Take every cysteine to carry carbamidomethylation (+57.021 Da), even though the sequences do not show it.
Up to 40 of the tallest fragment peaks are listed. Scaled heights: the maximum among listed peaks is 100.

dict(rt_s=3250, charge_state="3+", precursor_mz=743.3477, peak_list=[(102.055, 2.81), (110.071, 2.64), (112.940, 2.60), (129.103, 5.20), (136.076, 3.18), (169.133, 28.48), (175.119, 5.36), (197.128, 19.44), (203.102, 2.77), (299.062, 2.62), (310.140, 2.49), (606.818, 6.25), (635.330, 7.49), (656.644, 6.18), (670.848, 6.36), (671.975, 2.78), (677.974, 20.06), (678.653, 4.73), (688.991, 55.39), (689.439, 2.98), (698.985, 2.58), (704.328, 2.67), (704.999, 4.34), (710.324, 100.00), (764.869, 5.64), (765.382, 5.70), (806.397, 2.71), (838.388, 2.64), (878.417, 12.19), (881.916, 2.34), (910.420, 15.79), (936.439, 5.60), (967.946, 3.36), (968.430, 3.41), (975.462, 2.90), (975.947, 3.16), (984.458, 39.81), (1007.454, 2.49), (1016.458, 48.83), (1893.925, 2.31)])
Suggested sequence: VPPDGSM(+15.99)GMAGPPGGFRPGGQSR
Conf.: strong, 85%
PTMs: oxidation on M7
Chemical formula: C93H146N30O30S2
Monoisotopic mass: 2227.0263 Da
Explained intensity: 72%
Bond coverage: 11 of 22
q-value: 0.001
Annotation: 169.133 -> a2, 175.119 -> y1, 197.128 -> b2, 310.140 -> int. PPD, 606.818 -> y12^2, 635.330 -> y13^2, 670.848 -> y14^2, 677.974 -> y21^3, 710.324 -> y22^3, 764.869 -> y16^2, 806.397 -> y17-CH4SO^2, 838.388 -> y17^2, 878.417 -> y19-CH4SO^2, 881.916 -> y18^2, 910.420 -> y19^2, 967.946 -> y20^2, 984.458 -> y21-CH4SO^2, 1007.454 -> y21-H2O^2, 1016.458 -> y21^2

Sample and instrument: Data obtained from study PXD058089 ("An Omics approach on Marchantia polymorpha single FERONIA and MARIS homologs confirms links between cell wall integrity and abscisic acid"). This one is from Marchantia polymorpha. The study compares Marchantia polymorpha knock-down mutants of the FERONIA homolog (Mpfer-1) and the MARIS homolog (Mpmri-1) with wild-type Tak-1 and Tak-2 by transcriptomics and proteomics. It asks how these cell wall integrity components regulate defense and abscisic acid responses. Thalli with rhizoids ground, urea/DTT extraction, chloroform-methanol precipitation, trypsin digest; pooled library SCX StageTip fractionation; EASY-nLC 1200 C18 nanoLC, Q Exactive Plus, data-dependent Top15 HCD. Sample details: run type: fraction series; material: thallus with rhizoids; pooled conditions: Tak-1, Tak-2, Mpfer-1, Mpmri-1; extract: strong cation exchange fractionation; fraction: SCX fraction 8. Digestion was done with trypsin. Tandem mass spectra were obtained on Q Exactive Plus by means of HCD fragmentation.